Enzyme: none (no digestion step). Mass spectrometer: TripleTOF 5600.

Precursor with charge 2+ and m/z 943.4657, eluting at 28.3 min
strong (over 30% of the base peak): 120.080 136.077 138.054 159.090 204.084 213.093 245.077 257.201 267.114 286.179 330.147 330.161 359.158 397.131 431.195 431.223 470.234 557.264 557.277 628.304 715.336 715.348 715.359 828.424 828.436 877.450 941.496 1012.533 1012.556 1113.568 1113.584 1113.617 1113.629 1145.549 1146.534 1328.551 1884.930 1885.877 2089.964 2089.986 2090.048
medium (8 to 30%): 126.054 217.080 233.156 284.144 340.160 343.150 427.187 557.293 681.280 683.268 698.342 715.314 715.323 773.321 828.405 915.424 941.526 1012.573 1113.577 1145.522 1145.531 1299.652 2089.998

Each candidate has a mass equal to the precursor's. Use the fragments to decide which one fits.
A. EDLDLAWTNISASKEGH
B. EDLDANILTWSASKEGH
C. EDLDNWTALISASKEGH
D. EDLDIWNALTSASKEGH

Candidate C, EDLDNWTALISASKEGH. Matched b and y ions stand at 7 for A, 6 for B, 13 for C and 6 for D.

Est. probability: 0.99
Marked peaks: 159.09 is imm W | 213.09 is y2 | 217.08 is a2 | 245.08 is b2 | 286.18 is internal TAL | 330.16 is a3 | 470.23 is y4 | 557.26 is y5 | 557.29 is y11²⁺ | 628.30 is y6 | 698.34 is y13-H2O²⁺ | 715.34 is y7 | 773.32 is b6 | 828.41 is b15-H2O²⁺ | 828.42 is y8 | 941.50 is y9 | 1012.53 is y10 | 1113.58 is y11 | 1299.65 is y12 | 1885.88 is precursor